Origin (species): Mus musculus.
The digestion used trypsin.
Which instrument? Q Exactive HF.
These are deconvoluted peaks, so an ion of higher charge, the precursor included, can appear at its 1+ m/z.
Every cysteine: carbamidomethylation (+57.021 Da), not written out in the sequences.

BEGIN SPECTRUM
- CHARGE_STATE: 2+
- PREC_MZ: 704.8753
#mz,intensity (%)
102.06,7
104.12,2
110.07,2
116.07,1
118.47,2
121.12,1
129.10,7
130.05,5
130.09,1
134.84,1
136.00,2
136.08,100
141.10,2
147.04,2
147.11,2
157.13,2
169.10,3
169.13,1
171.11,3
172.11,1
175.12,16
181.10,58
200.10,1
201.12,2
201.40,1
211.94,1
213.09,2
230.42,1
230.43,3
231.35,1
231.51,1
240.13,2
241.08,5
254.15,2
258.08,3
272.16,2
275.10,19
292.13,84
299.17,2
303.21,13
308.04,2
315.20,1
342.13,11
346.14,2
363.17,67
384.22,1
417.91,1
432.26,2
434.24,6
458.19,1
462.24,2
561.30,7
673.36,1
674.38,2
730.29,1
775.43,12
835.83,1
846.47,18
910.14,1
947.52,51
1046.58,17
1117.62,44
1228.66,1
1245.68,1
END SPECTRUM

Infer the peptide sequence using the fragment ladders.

The 2+ precursor ion, m/z 704.8753, has neutral mass 1407.736 Da.

y series (read from the C-terminus; start 19.018, water plus a proton):
y1 175.12: +156.10 = R
y2 303.21: +128.09 = K
y3 432.26: +129.05 = E
y4 561.30: +129.04 = E
y5 674.38: +113.08 = L/I
y6 775.43: +101.05 = T
y7 846.47: +71.04 = A
y8 947.52: +101.05 = T
y9 1046.58: +99.06 = V
y10 1117.62: +71.04 = A
y11 1245.68: +128.06 = Q
MH+ - last y ion: 163.06 = Y

b series from the N-terminal end, starting value H+ (1.007):
b2 292.13: +291.12 = a gap that fits Q + Y (order open)
b3 363.17: +71.04 = A
b4 462.24: +99.07 = V

So the match is YQAVTATLEEKR, and its mass works out to 1407.736 Da. Caveat: nothing in these steps tells L from I.

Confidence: 99%
Fragment ions:
- y1, 175.12
- y2, 303.21
- y3, 432.26
- y4, 561.30
- y5, 674.38
- y6, 775.43
- y7, 846.47
- y8, 947.52
- y9, 1046.58
- y10, 1117.62
- y11, 1245.68
- b2, 292.13
- b3, 363.17
- b4, 462.24
- y11-NH3, 1228.66
- b2-NH3, 275.10
- b3-NH3, 346.14
- a4, 434.24
- AV internal, 171.11
- QA-CO internal, 172.11
- QA internal, 200.10
- VT internal, 201.12
- AVT-H2O internal, 254.15
- AVT internal, 272.16
- QAV internal, 299.17
- Imm-E, 102.06
- Imm-Y, 136.08